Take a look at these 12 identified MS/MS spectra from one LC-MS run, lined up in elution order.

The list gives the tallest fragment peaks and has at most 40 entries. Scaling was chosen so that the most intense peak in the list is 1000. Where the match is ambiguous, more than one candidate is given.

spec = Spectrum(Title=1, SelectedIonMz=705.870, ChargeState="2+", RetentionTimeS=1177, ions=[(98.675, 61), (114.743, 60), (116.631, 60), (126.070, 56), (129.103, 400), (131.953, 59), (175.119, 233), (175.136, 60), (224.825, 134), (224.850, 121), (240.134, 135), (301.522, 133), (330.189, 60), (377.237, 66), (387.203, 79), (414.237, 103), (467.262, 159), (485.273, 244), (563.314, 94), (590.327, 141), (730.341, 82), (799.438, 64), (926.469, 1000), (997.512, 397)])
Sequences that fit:
- VGEKAPVSNAAPDR (90%)
Chemical formula: C59H99N19O21 | Matched intensity: 73% | Cleavages seen: 6 of 13 | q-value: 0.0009 | Measured neutral mass: 1409.725 Da | Order taken from the database: V1-E3, P6-V7, S8-A11, P12-D13
Marked peaks: y9 at 926.469; a2 at 129.103; y10 at 997.512; b5 at 485.273; y1 at 175.119; b5-18 at 467.262; internal AAP at 240.134; b4 at 414.237; y11^2 at 563.314; y7 at 730.341; y3 at 387.203

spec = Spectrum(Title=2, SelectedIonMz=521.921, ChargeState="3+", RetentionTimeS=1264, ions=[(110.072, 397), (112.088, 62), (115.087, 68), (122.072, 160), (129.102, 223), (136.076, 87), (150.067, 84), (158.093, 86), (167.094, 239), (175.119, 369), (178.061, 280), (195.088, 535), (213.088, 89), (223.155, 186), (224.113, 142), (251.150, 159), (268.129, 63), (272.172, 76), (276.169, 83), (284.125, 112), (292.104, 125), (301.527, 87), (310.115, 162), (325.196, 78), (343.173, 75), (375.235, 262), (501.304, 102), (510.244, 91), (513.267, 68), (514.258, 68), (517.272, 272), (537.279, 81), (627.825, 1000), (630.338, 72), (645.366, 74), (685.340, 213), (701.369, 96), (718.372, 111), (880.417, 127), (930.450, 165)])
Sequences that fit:
- GHDPARPDEVDTVR (90%)
Chemical formula: C64H102N22O24 | Matched intensity: 60% | Cleavages seen: 6 of 13 | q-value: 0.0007 | Measured neutral mass: 1562.741 Da | Order taken from the database: G1-H2, P4-R6, P7-D8, E9-D11, T12-V13
Marked peaks: y11^2 at 627.825; b2 at 195.088; H immonium at 110.072; y1 at 175.119; y3 at 375.235; a2 at 167.094; y12^2 at 685.340; y8 at 930.450; b3 at 310.115; b3-18 at 292.104; internal DPA at 284.125; y6 at 718.372; internal DP at 213.088; y1-17 at 158.093; internal PARPD at 537.279; internal PAR at 325.196; R-17 immonium at 112.088

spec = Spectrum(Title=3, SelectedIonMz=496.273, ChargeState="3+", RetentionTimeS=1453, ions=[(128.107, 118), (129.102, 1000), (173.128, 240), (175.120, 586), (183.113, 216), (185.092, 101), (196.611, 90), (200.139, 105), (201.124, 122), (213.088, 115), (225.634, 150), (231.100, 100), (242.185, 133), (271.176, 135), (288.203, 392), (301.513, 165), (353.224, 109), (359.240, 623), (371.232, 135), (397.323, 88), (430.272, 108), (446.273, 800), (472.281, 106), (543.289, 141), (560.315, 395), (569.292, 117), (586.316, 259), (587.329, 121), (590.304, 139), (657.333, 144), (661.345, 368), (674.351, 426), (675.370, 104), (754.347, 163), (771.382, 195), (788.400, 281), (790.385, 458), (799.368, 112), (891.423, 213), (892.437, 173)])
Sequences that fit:
- LKETNLNNNSALR (98%)
Chemical formula: C61H107N21O22 | Matched intensity: 54% | Cleavages seen: 11 of 12 | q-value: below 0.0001 | Measured neutral mass: 1485.797 Da | Order taken from the database: L1-K2
Marked peaks: y4 at 446.273; y3 at 359.240; y1 at 175.120; y6 at 674.351; y5 at 560.315; y2 at 288.203; y7 at 788.400; b5 at 586.316; y7-17 at 771.382; y6-17 at 657.333; y5-17 at 543.289; y2-17 at 271.176; b3 at 371.232; b2 at 242.185; b5-17 at 569.292; internal ET-18 at 213.088; b3-18 at 353.224; b4 at 472.281; internal ET at 231.100

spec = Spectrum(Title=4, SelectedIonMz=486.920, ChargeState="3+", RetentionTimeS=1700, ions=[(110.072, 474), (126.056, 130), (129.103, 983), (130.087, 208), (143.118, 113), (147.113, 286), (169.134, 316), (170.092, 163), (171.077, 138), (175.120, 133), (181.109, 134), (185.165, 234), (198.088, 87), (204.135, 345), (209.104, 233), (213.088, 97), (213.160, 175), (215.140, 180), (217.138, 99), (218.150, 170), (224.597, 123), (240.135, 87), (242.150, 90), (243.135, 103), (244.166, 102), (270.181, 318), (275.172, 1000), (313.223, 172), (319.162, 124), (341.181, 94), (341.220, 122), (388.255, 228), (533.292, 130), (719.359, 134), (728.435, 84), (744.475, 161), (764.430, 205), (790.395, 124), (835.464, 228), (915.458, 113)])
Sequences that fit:
- QSPDKLAGETLDGK (90%)
Chemical formula: C61H103N17O24 | Matched intensity: 29% | Cleavages seen: 6 of 13 | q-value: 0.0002 | Measured neutral mass: 1457.738 Da | Order taken from the database: Q1-L6, G8-E9, T10-L11
Marked peaks: y1-18 at 129.103; y2 at 204.135; y1 at 147.113; y1-17 at 130.087; y7 at 719.359; y5 at 533.292; y3 at 319.162; y8 at 790.395; b2-18 at 198.088

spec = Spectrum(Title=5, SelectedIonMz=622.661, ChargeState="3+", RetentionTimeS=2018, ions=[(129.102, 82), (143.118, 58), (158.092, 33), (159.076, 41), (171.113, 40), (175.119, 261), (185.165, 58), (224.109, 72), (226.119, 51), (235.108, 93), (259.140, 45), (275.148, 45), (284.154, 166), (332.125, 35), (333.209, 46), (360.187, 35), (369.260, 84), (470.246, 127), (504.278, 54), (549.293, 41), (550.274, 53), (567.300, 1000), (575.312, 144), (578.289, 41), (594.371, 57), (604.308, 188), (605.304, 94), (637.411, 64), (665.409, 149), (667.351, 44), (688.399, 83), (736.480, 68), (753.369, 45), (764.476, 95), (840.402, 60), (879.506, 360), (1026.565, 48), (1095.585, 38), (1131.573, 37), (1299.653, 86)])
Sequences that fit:
- VLRPQAVDFSADPGTHR (99%)
Chemical formula: C81H128N26O25 | Matched intensity: 77% | Cleavages seen: 10 of 16 | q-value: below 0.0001 | Measured neutral mass: 1864.961 Da | Order taken from the database: V1-R3, P4-Q5, A11-D12, G14-H16
Marked peaks: y5 at 567.300; b8 at 879.506; y1 at 175.119; y5^2 at 284.154; b6 at 665.409; y4 at 470.246; b7 at 764.476; internal FS at 235.108; b12 at 1299.653; b3 at 369.260; a7 at 736.480; a6 at 637.411; y8 at 840.402; a2 at 185.165; internal AV-28 at 143.118; b5 at 594.371; y5-17 at 550.274; internal PQ at 226.119; b9 at 1026.565; b6^2 at 333.209; y5-18^2 at 275.148; y7 at 753.369; internal SA at 159.076; y5-18 at 549.293; internal AV at 171.113; b10-18 at 1095.585; y1-17 at 158.092

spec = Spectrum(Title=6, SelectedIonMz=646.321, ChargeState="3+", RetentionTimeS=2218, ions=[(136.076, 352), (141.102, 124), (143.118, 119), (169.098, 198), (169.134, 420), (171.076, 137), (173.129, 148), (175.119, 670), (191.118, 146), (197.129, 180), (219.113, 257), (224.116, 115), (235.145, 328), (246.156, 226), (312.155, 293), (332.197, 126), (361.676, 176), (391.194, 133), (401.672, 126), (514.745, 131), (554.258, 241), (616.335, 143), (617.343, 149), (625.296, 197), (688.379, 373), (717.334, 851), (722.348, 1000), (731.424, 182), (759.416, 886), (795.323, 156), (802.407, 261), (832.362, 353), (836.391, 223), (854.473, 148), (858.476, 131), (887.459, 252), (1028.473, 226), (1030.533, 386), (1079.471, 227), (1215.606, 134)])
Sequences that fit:
- IREFAAAVGDANPAYTDR (99%)
Chemical formula: C84H129N25O28 | Matched intensity: 55% | Cleavages seen: 11 of 17 | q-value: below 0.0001 | Measured neutral mass: 1935.941 Da | Order taken from the database: I1-A5, G9-D10, T16-D17
Marked peaks: y6 at 722.348; b7 at 759.416; y1 at 175.119; b10 at 1030.533; b6 at 688.379; Y immonium at 136.076; internal FA at 219.113; y4 at 554.258; y10 at 1079.471; y7 at 836.391; internal PA at 169.098; y5 at 625.296; a7 at 731.424; y6^2 at 361.676; b5 at 617.343; b3-18^2 at 191.118; b12 at 1215.606; y3 at 391.194; internal PA-28 at 141.102

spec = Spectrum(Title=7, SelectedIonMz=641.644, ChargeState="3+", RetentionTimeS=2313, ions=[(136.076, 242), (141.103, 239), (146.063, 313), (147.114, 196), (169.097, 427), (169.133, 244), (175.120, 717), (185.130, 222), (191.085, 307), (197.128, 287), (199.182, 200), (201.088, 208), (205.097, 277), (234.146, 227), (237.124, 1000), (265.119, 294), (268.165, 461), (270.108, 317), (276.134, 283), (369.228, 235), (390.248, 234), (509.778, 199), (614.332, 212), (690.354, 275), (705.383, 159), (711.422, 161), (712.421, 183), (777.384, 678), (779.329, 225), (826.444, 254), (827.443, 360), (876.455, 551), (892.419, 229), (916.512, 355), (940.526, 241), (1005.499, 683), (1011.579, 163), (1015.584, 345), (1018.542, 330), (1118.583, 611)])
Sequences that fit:
- MSGSAEEILEVSGQDSKR (90%)
Chemical formula: C77H131N23O32S | Matched intensity: 31% | Cleavages seen: 7 of 17 | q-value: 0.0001 | Measured neutral mass: 1921.910 Da | Order taken from the database: M1-I8, G13-D15, S16-K17
Marked peaks: y1 at 175.120; y9 at 1005.499; y7 at 777.384; y10 at 1118.583; y8 at 876.455; a2 at 191.085; y6 at 690.354; y3 at 390.248

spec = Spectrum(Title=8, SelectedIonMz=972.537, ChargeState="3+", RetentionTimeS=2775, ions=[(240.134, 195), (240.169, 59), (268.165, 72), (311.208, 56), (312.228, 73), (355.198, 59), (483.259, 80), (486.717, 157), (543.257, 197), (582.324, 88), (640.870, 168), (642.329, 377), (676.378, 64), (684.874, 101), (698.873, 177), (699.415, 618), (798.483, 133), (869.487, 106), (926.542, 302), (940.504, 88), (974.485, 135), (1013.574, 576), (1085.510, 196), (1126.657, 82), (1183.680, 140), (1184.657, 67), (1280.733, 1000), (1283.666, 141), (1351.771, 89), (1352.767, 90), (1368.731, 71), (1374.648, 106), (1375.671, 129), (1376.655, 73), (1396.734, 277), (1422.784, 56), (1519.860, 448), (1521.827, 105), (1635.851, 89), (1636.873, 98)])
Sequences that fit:
- VVLPHDAHATQNIPAAPGISGAVPAAVVSR (90%)
Chemical formula: C129H211N39O38 | Matched intensity: 73% | Cleavages seen: 12 of 29 | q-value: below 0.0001 | Measured neutral mass: 2914.589 Da | Order taken from the database: V1-L3, P4-A9, T10-N12, P14-A15, G21-A22, P24-R30
Marked peaks: y14 at 1280.733; y7 at 699.415; y11 at 1013.574; y17 at 1519.860; b12^2 at 642.329; y10 at 926.542; b13 at 1396.734; internal PAA at 240.134; b13^2 at 698.873; y14^2 at 640.870; y13 at 1183.680; y8 at 798.483; y15 M+1 at 1352.767; b16 at 1635.851; y15 at 1351.771; b9 at 940.504; y12 at 1126.657; internal PGISGA at 483.259; b3 at 312.228; internal PGI at 268.165; a13 at 1368.731; internal PGIS at 355.198

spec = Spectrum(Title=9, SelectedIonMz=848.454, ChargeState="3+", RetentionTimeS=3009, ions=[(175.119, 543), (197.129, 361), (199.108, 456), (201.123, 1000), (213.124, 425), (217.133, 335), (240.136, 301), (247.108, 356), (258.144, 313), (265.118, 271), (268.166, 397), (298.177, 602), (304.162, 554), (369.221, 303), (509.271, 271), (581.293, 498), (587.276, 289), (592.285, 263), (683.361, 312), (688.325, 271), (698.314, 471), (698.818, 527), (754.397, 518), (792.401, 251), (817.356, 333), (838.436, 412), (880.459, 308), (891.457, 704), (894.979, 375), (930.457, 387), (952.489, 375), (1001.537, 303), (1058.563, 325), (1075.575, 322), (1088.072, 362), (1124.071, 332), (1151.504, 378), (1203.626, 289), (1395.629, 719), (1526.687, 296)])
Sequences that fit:
- TPVASALDLGTGSGIQALHAAQHATR (90%)
Chemical formula: C108H179N35O36 | Matched intensity: 41% | Cleavages seen: 12 of 25 | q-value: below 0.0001 | Measured neutral mass: 2542.340 Da | Order taken from the database: T1-P2, S5-L7, G10-I15, A17-L18, A21-T25
Marked peaks: y8 at 891.457; b3 at 298.177; y1 at 175.119; y7 at 754.397; b2 at 199.108; y17^2 at 838.436; internal PVA at 268.166; y18^2 at 894.979; y19^2 at 952.489; y22^2 at 1088.072; y10 at 1075.575; internal VAS at 258.144; y6 at 683.361; internal VAS-18 at 240.136; y11 at 1203.626; b6-18 at 509.271
Likely co-fragmented peptide: SLVPFDDETVC[Carbamidomethyl]ASVR (2+, m/z 847.91): b2 at 201.123; y5 at 592.285; y7 at 792.401; y10 at 1151.504; y12 at 1395.629

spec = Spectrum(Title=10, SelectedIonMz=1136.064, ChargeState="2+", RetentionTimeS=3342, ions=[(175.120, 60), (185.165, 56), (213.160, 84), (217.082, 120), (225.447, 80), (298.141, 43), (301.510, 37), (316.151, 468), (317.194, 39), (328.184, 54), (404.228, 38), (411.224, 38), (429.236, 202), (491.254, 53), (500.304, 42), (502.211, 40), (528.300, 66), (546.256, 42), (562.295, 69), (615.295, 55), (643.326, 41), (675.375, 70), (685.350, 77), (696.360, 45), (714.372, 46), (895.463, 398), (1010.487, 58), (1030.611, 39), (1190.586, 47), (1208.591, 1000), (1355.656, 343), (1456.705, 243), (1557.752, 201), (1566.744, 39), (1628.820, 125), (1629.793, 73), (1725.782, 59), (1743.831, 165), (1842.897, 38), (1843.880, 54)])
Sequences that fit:
- TDVLVDATTFPTDGYIASSAAR (99%)
Chemical formula: C99H155N25O36 | Matched intensity: 87% | Cleavages seen: 17 of 21 | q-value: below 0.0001 | Measured neutral mass: 2270.113 Da | Order taken from the database: T1-D2, P11-T12, G14-Y15
Marked peaks: y12 at 1208.591; b3 at 316.151; y9 at 895.463; y13 at 1355.656; y14 at 1456.705; b4 at 429.236; y15 at 1557.752; y17 at 1743.831; y16 at 1628.820; b2 at 217.082; internal VL at 213.160; y7 at 675.375; y6 at 562.295; b5 at 528.300; y1 at 175.120; y17-18 at 1725.782; y10 at 1010.487; internal VL-28 at 185.165; y5 at 491.254; y12-18 at 1190.586; b7 at 714.372; b7-18 at 696.360; b3-18 at 298.141; b6 at 643.326; y3 at 317.194; b4-18 at 411.224; y4 at 404.228; y18 at 1842.897

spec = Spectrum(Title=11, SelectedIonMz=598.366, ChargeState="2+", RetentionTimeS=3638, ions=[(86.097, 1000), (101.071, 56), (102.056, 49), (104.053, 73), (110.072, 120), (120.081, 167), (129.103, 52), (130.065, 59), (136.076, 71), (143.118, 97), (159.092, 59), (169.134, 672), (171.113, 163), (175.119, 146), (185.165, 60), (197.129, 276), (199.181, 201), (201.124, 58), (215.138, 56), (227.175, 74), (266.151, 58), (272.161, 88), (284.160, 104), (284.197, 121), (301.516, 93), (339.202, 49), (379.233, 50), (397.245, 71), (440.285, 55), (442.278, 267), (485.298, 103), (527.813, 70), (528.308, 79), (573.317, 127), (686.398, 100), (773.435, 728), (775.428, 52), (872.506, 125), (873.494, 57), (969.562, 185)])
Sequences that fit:
- LIPVSLMPLGR (99%)
Chemical formula: C55H98N14O13S | Matched intensity: 74% | Cleavages seen: 7 of 10 | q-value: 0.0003 | Measured neutral mass: 1194.717 Da | Order taken from the database: P8-G10
Marked peaks: L/I immonium at 86.097; y7 at 773.435; internal PV-28 at 169.134; internal PV at 197.129; y4 at 442.278; a2 at 199.181; y9 at 969.562; internal LG at 171.113; y1 at 175.119; y5 at 573.317; y8 at 872.506; internal PVS at 284.160; y6 at 686.398; internal LG-28 at 143.118; b2 at 227.175; M immonium at 104.053; internal IPVS at 397.245; internal PVS-18 at 266.151; internal SL at 201.124

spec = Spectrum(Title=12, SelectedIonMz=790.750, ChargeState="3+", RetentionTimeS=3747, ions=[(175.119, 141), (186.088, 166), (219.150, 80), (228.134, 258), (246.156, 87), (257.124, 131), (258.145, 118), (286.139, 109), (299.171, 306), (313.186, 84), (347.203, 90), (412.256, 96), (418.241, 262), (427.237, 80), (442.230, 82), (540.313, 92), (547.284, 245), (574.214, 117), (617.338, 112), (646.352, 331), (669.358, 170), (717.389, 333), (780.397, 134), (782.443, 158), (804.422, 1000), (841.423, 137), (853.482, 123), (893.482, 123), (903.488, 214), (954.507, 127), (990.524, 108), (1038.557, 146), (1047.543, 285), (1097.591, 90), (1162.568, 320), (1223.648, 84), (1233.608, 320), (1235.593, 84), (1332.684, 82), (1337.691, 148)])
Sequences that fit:
- VQALQELAGQVADGSVSAVEATAR (99%)
Chemical formula: C99H168N30O37 | Matched intensity: 82% | Cleavages seen: 21 of 23 | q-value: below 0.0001 | Measured neutral mass: 2369.228 Da | Order taken from the database: V1-Q2, G9-Q10
Marked peaks: y8 at 804.422; y7 at 717.389; y6 at 646.352; y13 at 1233.608; y12 at 1162.568; b3 at 299.171; y11 at 1047.543; y4 at 418.241; b2 at 228.134; y5 at 547.284; y9 at 903.488; b6 at 669.358; internal GQ at 186.088; b7 at 782.443; b10 at 1038.557; y1 at 175.119; internal AGQ at 257.124; b8 at 853.482; internal VSA at 258.145; internal VAD at 286.139; y10 at 990.524; b4 at 412.256; b5 at 540.313; y3 at 347.203; y2 at 246.156; internal QAL at 313.186; internal ALQE at 442.230; y14 at 1332.684

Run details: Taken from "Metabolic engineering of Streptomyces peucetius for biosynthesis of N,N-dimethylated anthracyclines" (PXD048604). The analysed material came from Streptomyces peucetius subsp. caesius. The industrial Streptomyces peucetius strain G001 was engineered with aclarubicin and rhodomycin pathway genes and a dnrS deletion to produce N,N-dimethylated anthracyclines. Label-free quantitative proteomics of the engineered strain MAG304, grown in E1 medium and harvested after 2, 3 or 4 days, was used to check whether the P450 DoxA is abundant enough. The sample was digested using trypsin. Spectra were recorded on Q Exactive HF using HCD fragmentation.